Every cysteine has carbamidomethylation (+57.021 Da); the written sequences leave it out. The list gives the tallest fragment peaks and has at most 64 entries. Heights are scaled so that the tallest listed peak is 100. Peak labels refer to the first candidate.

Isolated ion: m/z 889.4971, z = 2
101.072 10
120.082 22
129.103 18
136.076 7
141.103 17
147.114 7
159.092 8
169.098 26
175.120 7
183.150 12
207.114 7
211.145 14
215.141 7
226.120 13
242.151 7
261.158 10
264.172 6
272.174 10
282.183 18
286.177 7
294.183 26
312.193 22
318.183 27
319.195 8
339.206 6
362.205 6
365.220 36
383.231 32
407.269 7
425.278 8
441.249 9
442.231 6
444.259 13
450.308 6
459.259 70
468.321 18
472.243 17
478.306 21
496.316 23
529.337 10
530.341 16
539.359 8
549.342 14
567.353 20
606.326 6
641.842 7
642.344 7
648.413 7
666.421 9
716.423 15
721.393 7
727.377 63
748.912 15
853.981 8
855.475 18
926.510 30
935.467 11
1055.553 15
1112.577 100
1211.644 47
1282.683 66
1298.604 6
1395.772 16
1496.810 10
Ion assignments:
175.120  y1 +R
272.174  y2 +P
444.259  y4 +TA
727.377  y7 +PGE
855.475  y8 +K
926.510  y9 +A
1055.553  y10 +E
1112.577  y11 +G
1211.644  y12 +V
606.326  y12^2+
1282.683  y13 +A
641.842  y13^2+
1395.772  y14 +I
1496.810  y15 +T
748.912  y15^2+
853.981  y17^2+ +PL
169.098  b2 +AP
282.183  b3 +L
383.231  b4 +T
496.316  b5 +I
567.353  b6 +A
666.421  b7 +V
264.172  b3-H2O
365.220  b4-H2O
478.306  b5-H2O
549.342  b6-H2O
648.413  b7-H2O
141.103  a2
468.321  a5
539.359  a6
183.150  internal PL-CO
211.145  internal PL
215.141  internal LT
286.177  internal TIA
294.183  internal PLT-H2O
312.193  internal PLT
425.278  internal PLTI
642.344  y13^2+ iso1
Top hit: APLTIAVGEAKPGETAPR 0.99
PTMs: none
Elemental formula: C78H132N22O25
Calculated mass: 1776.9734 Da
Error: +3.5 ppm
Intensity explained: 70%
Bonds covered: 14 of 17
Protein's organism: Candida albicans
Neutral mass: 1776.980 Da

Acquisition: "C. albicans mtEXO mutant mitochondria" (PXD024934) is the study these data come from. Material from Candida albicans was analysed. Enzymatic digestion was performed using trypsin. Mass spectrometer LTQ Orbitrap Elite, fragmentation HCD.